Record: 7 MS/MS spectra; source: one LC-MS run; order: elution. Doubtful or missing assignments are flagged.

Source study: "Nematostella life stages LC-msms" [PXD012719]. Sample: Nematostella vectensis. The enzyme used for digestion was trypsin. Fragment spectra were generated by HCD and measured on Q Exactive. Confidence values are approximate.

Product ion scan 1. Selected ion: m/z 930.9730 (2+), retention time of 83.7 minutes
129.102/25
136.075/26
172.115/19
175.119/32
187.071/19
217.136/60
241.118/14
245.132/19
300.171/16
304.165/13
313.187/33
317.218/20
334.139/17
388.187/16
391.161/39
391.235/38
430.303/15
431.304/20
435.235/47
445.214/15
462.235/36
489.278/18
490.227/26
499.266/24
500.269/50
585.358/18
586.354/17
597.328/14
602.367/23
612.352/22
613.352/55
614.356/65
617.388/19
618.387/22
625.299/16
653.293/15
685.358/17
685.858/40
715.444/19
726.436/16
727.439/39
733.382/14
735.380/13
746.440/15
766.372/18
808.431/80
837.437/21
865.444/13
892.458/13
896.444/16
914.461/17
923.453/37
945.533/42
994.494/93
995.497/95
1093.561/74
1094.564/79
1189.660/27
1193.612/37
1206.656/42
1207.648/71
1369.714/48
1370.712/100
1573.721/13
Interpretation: GEFGVYLVADGTSKPYR isolated at M+2 - 0.99
Fragment ions:
175.119,y1
435.235,y3
808.431,y7
923.453,y8
462.235,y8^2
994.494,y9
1093.561,y10
1206.656,y11
1369.714,y12
685.358,y12^2
187.071,b2
334.139,b3
391.161,b4
490.227,b5
653.293,b6
766.372,b7
865.444,b8
892.458,y16-H2O^2
625.299,a6
304.165,FGV internal
313.187,SKP internal
136.075,imm. Y
685.858,y12^2 iso1
995.497,y9 iso1
1094.564,y10 iso1
1370.712,y12 iso1

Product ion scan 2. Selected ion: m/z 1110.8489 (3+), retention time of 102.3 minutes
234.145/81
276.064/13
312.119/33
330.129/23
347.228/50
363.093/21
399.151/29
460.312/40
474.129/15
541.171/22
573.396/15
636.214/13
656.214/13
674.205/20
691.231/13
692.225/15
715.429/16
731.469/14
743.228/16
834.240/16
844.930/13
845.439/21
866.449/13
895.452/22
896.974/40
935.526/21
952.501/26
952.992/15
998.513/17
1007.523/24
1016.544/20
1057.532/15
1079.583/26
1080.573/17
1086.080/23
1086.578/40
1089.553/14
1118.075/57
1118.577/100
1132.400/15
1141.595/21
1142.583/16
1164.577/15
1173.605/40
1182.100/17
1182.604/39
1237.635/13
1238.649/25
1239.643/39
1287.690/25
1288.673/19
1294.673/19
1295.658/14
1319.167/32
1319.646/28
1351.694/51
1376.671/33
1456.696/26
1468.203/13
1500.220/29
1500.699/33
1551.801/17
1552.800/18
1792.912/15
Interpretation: EAESC(cam)DC(cam)IQGFQLTHSLGGGTGSGM(ox)GTLLISK isolated at M+3 - 0.45; else EAESC(cam)DC(cam)LQGFQLTHSLGGGTGSGM(ox)GTLLISK isolated at M+3 - 0.45
Fragment ions (best match):
234.145,y2
347.228,y3
460.312,y4
573.396,y5
731.469,y7
935.526,y9
1079.583,y11
1237.635,y13
1294.673,y14
1351.694,y15
1551.801,y17
844.930,y18^2
895.452,y19^2
1089.553,y22^2
1118.075,y23^2
1182.100,y24^2
1238.649,y25^2
330.129,b3
692.225,b6
1287.690,y15-CH4SO
1007.523,y21-NH3^2
1080.573,y22-H2O^2
1086.080,y23-CH4SO^2
1173.605,y24-NH3^2
312.119,b3-H2O
399.151,b4-H2O
674.205,b6-H2O
834.240,b7-H2O
1132.400,b10-H2O
276.064,C(cam)D internal
363.093,SC(cam)D internal
845.439,y18^2 iso1
1086.578,y23-CH4SO^2 iso1
1118.577,y23^2 iso1
1182.604,y24^2 iso1
1552.800,y17 iso1

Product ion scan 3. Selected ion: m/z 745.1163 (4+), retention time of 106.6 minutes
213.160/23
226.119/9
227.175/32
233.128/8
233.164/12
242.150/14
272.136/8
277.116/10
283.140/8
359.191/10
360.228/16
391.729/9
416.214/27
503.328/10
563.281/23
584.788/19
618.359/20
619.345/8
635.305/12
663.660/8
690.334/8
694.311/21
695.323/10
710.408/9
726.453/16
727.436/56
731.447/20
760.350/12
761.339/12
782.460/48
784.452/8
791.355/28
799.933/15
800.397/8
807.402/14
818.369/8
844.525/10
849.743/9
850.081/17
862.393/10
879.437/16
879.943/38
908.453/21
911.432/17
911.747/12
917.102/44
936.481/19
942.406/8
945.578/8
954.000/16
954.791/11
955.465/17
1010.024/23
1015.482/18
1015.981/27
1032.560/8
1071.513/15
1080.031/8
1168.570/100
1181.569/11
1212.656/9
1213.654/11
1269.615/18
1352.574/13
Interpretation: LLSDGQGFKPESFGDKTPYTIMFGPDK isolated at M+2 - 0.90; else LLSDGQ(deam)GFKPESFGDKTPYTIMFGPDK isolated at M+1 - 0.05
Fragment ions (best match):
359.191,y3
416.214,y4
563.281,y5
807.402,y7
908.453,y8
1071.513,y9
1168.570,y10
584.788,y10^2
1269.615,y11
635.305,y11^2
1015.482,y18^2
1181.569,y21^2
849.743,y23^3
917.102,y25^3
954.791,y26^3
227.175,b2
800.397,b8-H2O
850.081,y23^3 iso1
1015.981,y18^2 iso1

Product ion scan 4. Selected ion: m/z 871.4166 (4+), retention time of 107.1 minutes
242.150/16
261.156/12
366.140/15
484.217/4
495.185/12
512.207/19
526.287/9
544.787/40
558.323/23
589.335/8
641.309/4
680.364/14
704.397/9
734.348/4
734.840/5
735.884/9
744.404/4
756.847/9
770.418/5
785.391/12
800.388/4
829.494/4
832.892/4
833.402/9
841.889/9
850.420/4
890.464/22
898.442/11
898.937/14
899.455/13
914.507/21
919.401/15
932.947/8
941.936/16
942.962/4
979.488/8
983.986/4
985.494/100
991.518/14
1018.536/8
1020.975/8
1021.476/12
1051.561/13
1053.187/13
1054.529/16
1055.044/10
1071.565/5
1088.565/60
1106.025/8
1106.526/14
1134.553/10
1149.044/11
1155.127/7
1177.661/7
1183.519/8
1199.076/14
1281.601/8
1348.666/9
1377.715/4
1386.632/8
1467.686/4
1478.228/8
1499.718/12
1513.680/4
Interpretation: FNGGGHLNHSIFWTNLSPN(deam)GGGEPTGELMEAIK - 0.45; else FNGGGHLNHSIFWTNLSPNGGGEPTGELMEAIK isolated at M+1 - 0.40
Fragment ions (best match):
704.397,y6
890.464,y8
991.518,y9
1088.565,y10
544.787,y10^2
1021.476,b10
1134.553,b11
1281.601,b12
641.309,b12^2
1467.686,b13
734.348,b13^2
841.889,b15^2
898.442,b16^2
941.936,b17^2
832.892,b15-H2O^2
932.947,b17-H2O^2
898.937,b16^2 iso1

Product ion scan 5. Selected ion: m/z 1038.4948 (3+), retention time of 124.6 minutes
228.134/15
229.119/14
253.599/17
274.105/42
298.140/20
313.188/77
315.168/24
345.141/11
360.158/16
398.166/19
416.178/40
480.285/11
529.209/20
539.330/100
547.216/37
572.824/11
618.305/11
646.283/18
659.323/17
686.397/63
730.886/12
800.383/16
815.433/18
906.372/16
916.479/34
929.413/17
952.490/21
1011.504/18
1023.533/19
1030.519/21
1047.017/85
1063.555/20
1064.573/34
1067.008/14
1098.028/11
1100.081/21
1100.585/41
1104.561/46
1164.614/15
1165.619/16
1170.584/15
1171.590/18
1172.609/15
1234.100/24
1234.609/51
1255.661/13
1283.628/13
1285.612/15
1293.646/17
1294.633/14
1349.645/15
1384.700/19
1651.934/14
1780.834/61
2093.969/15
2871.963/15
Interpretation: TGDAAMVEMIPSKPMC(cam)VETFTEFPPLGR isolated at M+2 - 0.99
Fragment ions:
539.330,y5
686.397,y6
815.433,y7
916.479,y8
1063.555,y9
1164.614,y10
1293.646,y11
1780.834,y15
1047.017,y18^2
274.105,b3
345.141,b4
416.178,b5
547.216,b6
646.283,b7
906.372,b9
398.166,b5-H2O
529.209,b6-H2O
229.119,VE internal
313.188,PSK internal
360.158,MVE internal
1165.619,y10 iso1

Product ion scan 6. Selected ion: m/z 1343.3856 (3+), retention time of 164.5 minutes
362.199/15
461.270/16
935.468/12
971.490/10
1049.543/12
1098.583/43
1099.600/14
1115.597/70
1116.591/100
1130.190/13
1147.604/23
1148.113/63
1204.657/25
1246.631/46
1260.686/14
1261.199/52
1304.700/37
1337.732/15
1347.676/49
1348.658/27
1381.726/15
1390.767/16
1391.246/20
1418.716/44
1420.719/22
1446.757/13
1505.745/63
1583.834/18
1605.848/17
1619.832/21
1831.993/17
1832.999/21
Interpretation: GFKDQ(deam)IYDVFTRLPTSVQVVLLSATMPTDVLEVTNK isolated at M+2 - 0.70; else GFKDQIYDVFTRLPTSVQVVLLSATMPTDVLEVTNK isolated at M+3 - 0.10; else GFKDQIYDVFTRLPTSVQ(deam)VVLLSATMPTDVLEVTNK isolated at M+2 - 0.10
Fragment ions (best match):
362.199,y3
461.270,y4
1115.597,y10
1246.631,y11
1347.676,y12
1418.716,y13
1505.745,y14
935.468,b16^2
1098.583,b19^2
1148.113,b20^2
1204.657,b21^2
1261.199,b22^2
1304.700,b23^2
1390.767,b25^2
1832.999,b33^2
1381.726,b25-H2O^2
1116.591,y10 iso1

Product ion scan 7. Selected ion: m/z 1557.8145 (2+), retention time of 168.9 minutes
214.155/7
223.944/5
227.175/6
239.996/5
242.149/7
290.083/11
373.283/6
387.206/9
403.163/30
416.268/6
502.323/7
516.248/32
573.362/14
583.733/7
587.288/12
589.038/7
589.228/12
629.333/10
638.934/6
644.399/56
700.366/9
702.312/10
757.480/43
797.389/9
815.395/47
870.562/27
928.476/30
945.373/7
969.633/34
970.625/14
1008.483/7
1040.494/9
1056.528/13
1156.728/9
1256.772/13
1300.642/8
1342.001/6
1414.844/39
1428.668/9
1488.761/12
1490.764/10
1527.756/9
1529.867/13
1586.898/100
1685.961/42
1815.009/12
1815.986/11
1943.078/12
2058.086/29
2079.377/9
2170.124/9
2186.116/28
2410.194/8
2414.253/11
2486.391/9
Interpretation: ILC(cam)ELADLQDQEVGDGTTSVVILAAELLK isolated at M+1 - 0.99
Fragment ions:
373.283,y3
502.323,y4
573.362,y5
644.399,y6
757.480,y7
870.562,y8
969.633,y9
1256.772,y12
1414.844,y14
1529.867,y15
1586.898,y16
1685.961,y17
1815.009,y18
1943.078,y19
2058.086,y20
2186.116,y21
2414.253,y23
227.175,b2
387.206,b3
516.248,b4
629.333,b5
700.366,b6
815.395,b7
928.476,b8
1056.528,b9
1428.668,b12
1527.756,b13
797.389,b7-H2O
214.155,LQ-CO internal
242.149,LQ internal
290.083,C(cam)E internal
403.163,LC(cam)E internal